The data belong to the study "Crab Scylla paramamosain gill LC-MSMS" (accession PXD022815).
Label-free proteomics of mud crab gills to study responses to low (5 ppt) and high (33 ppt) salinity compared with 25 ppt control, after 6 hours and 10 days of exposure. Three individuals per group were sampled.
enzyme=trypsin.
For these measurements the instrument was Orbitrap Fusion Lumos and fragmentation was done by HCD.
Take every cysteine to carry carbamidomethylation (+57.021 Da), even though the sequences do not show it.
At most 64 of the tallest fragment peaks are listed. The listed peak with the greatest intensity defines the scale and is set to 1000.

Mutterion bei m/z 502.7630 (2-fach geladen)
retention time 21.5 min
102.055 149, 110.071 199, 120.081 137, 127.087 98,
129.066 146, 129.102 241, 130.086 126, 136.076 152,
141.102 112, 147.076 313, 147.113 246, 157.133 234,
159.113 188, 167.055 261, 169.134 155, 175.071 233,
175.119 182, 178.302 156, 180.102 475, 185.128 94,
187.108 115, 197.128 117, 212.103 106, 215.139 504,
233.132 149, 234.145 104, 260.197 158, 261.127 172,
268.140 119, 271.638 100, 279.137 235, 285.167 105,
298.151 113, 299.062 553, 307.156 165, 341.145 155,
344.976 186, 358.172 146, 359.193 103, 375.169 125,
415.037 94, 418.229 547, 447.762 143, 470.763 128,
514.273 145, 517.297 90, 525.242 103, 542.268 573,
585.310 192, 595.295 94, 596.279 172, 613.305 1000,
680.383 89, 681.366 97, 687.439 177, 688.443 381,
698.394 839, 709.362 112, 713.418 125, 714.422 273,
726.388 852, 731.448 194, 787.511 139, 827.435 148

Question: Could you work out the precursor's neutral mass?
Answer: The neutral mass is 1003.511 Da, from (m/z − 1.00728) × 2.

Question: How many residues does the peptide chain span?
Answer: 8 residues.

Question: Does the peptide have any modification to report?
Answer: Yes, specifically oxidation on M7.

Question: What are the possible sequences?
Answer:
- QRQEALM(ox)L - 0.98

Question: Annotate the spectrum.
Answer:
imm E	102.055
y2-CH4SO	215.139
y2-H2O	261.127
b2-NH3	268.140
b4^2	271.638
y2	279.137
b2	285.167
b5-H2O^2	298.151
b5^2	307.156
precursor-CH4SO^2	470.763
a4	514.273
b4-NH3	525.242
b4	542.268
a5	585.310
b5-H2O	595.295
b5-NH3	596.279
b5	613.305
a6	698.394
b6-NH3	709.362
b6	726.388

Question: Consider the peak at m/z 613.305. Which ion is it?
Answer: m/z 613.305 is b5: the first 5 residues (QRQEA), charge 1+.

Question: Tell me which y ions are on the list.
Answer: y2.

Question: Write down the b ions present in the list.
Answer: b2, b4, b5 and b6.